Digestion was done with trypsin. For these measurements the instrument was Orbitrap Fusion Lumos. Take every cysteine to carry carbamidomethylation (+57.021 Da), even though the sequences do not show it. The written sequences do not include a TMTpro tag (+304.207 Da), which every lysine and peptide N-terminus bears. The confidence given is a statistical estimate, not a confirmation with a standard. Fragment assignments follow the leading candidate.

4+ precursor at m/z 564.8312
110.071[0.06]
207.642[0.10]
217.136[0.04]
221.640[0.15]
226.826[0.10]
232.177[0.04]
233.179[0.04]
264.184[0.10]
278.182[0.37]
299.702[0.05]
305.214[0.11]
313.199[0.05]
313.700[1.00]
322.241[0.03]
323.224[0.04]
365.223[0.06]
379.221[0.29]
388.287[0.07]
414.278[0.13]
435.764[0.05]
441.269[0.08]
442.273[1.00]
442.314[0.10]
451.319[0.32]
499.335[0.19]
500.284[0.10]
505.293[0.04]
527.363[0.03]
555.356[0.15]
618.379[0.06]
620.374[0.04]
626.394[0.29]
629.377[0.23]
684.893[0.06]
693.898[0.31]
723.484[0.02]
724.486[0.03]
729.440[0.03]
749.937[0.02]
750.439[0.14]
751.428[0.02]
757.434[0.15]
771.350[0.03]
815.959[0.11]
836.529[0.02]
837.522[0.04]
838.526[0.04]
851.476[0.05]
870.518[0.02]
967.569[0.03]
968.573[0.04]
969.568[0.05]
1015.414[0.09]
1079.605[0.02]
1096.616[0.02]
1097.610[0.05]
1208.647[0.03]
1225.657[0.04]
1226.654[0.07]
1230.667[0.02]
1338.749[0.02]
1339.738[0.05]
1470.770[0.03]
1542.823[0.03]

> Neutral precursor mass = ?
2255.296 Da, from (m/z − 1.00728) × 4.

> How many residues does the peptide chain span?
Peptide length = 11 residues.

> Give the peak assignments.
451.319 y1 +K; 442.314 y2 2+ +K; 499.335 y3 2+ +N; 629.377 y5 2+ +EM; 693.898 y6 2+ +E; 750.439 y7 2+ +L; 815.959 y8 2+ +M; 851.476 y9 2+ +A; 442.273 b1 +H; 221.640 b1 2+; 555.356 b2 +I; 278.182 b2 2+; 626.394 b3 +A; 313.700 b3 2+; 757.434 b4 +M; 379.221 b4 2+; 870.518 b5 +L; 435.764 b5 2+; 500.284 b6 2+ +E; 620.374 y5-H2O 2+; 684.893 y6-H2O 2+; 414.278 a1; 527.363 a2; 729.440 a4; 110.071 imm H; 305.214 tag ion

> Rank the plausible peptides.
HIAMLEEMNKK
Confidence: very high
Lower-ranked matches: none